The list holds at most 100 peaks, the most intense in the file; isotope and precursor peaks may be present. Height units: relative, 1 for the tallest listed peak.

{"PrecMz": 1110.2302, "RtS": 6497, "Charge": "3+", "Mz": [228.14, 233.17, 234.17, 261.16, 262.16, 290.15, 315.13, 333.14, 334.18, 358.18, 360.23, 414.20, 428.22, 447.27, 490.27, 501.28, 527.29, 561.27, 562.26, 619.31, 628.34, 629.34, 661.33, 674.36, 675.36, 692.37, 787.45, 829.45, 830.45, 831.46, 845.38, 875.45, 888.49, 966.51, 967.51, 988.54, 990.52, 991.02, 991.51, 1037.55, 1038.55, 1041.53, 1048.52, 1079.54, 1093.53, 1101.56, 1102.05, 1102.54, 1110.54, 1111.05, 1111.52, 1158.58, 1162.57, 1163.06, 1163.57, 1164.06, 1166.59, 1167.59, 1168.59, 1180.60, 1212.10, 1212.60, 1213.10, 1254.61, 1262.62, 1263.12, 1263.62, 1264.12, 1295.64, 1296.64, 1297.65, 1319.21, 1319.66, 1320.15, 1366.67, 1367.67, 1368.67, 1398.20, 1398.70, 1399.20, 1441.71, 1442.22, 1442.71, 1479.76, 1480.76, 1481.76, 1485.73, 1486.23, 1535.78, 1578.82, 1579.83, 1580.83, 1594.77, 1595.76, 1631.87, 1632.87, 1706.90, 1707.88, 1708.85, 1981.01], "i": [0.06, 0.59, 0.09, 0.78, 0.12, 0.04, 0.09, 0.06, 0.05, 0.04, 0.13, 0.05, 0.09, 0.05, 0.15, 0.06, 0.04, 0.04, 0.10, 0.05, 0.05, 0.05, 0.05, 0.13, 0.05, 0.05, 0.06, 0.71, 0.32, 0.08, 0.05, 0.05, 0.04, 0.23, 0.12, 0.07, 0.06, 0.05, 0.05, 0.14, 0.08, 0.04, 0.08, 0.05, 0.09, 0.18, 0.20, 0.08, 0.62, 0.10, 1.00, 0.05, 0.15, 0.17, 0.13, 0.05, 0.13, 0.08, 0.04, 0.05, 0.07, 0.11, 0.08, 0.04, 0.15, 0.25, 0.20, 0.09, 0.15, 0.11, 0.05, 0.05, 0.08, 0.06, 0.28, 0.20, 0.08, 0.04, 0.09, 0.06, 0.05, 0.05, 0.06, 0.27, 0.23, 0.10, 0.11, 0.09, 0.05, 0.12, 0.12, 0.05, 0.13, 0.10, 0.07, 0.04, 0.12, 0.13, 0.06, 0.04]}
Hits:
1. IFVSSGTITVNDDSSVQVLAEEAHPLESIDR (confidence 0.99)
Elemental formula: C143H230N38O53
Share of listed intensity explained: 64%
Bonds covered: 21 of 30
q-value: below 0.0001
Neutral mass: 3327.669 Da
Residues the ladder does not order: I1-F2, G6-T7, N11-D13, S14-V16, P25-L26, S28-I29, D30-R31
Fragment assignments:
* 228.14 = internal VQ
* 233.17 = a(2)
* 234.17 = a(2) iso1
* 261.16 = b(2)
* 262.16 = b(2) iso1
* 290.15 = y(2)
* 333.14 = internal SSGT
* 334.18 = internal FVS
* 360.23 = b(3)
* 447.27 = b(4)
* 490.27 = y(4)
* 619.31 = y(5)
* 674.36 = b(7)-H2O
* 675.36 = b(7)-H2O iso1
* 692.37 = b(7)
* 787.45 = b(8)-H2O
* 829.45 = y(7)
* 830.45 = y(7) iso1
* 831.46 = y(7) iso2
* 888.49 = b(9)-H2O
* 966.51 = y(8)
* 967.51 = y(8) iso1
* 990.52 = y(18)^2
* 991.02 = y(18)^2 iso1
* 1037.55 = y(9)
* 1038.55 = y(9) iso1
* 1162.57 = y(21)^2
* 1163.06 = y(21)^2 iso1
* 1163.57 = y(21)^2 iso2
* 1166.59 = y(10)
* 1167.59 = y(10) iso1
* 1168.59 = y(10) iso2
* 1212.10 = y(22)^2
* 1212.60 = y(22)^2 iso1
* 1213.10 = y(22)^2 iso2
* 1262.62 = y(23)^2
* 1263.12 = y(23)^2 iso1
* 1263.62 = y(23)^2 iso2
* 1264.12 = y(23)^2 iso3
* 1295.64 = y(11)
* 1296.64 = y(11) iso1
* 1297.65 = y(11) iso2
* 1366.67 = y(12)
* 1367.67 = y(12) iso1
* 1368.67 = y(12) iso2
* 1398.20 = y(26)^2
* 1398.70 = y(26)^2 iso1
* 1399.20 = y(26)^2 iso2
* 1441.71 = y(27)^2
* 1442.22 = y(27)^2 iso1
* 1442.71 = y(27)^2 iso2
* 1479.76 = y(13)
* 1480.76 = y(13) iso1
* 1481.76 = y(13) iso2
* 1578.82 = y(14)
* 1579.83 = y(14) iso1
* 1580.83 = y(14) iso2
* 1706.90 = y(15)

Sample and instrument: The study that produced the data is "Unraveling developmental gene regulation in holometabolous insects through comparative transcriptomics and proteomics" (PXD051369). Organism(s): Bombyx mori. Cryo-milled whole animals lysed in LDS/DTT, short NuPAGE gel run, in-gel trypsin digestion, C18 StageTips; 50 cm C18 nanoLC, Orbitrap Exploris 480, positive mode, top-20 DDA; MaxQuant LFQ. Sample details: material: whole animal; time: egg, freshly laid (white); stage: egg. Proteins were digested with trypsin. Mass spectrometer Orbitrap Exploris 480, fragmentation HCD.